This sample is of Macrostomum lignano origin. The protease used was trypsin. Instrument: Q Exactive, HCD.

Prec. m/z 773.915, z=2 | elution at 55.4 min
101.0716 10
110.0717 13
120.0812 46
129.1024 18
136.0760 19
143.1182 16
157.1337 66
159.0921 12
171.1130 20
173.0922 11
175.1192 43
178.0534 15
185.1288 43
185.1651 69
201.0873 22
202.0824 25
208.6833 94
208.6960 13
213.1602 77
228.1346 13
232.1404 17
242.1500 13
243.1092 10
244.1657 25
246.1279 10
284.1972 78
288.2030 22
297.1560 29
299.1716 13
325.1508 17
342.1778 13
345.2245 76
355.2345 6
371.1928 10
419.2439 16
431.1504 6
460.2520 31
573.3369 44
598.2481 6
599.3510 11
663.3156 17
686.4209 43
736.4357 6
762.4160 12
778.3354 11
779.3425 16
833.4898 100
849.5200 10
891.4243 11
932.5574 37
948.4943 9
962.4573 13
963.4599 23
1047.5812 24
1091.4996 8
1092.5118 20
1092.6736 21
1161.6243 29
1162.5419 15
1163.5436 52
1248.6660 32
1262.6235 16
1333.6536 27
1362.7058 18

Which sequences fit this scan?
ALNSNDVFILDLGR
Confidence: 99%
Other contenders: n/a

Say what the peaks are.
| m/z | ion |
|---|---|
| 175.12 | y1 |
| 232.14 | y2 |
| 345.22 | y3 |
| 460.25 | y4 |
| 573.34 | y5 |
| 686.42 | y6 |
| 833.49 | y7 |
| 932.56 | y8 |
| 1047.58 | y9 |
| 1161.62 | y10 |
| 1248.67 | y11 |
| 1362.71 | y12 |
| 185.13 | b2 |
| 299.17 | b3 |
| 598.25 | b6-NH3 |
| 157.13 | a2 |
| 143.12 | int. LG-CO |
| 171.11 | int. LG |
| 202.08 | int. NS |
| 228.13 | int. LN |
| 431.15 | int. NSND |
| 120.08 | imm(F) |

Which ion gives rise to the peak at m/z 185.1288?
For m/z 185.1288, the assignment is b2: the first 2 residues (AL), charge 1+.

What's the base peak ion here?
For m/z 833.4898, the assignment is y7: the last 7 residues (FILDLGR), charge 1+.

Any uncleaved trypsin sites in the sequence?
No, none.

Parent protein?
Gelsolin-like domain-containing protein (A0A1I8GS75), residues 233 to 246; the same sequence is also encoded elsewhere (other genes: 4).